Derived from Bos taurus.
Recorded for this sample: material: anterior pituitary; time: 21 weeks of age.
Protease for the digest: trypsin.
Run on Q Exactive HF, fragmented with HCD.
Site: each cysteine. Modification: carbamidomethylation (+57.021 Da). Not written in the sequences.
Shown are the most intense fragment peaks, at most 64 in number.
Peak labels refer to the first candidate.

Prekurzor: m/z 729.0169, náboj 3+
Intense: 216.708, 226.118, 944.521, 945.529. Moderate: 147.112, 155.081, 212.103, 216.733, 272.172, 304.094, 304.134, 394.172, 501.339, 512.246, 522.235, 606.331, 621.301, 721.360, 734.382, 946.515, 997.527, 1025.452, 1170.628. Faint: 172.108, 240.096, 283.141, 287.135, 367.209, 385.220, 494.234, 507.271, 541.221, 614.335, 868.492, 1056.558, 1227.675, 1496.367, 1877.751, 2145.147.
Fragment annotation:
m/z 147.11: y1
m/z 367.21: y3-H2O
m/z 385.22: y3
m/z 507.27: b4
m/z 606.33: b5
m/z 721.36: b6
m/z 868.49: y7
m/z 997.53: y8
m/z 1025.45: b9
Possible sequences:
1. HIQQVDCSGYELEQLHTK (90%)
Mods: only the fixed ones
Intensity explained: 16%
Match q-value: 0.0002
Protein: Nuclear pore complex protein Nup98-Nup96 (NUP98, E1BCV4)
Order not fixed by the main ion series: H1-Q4, C7-G9, L12-L15, H16-T17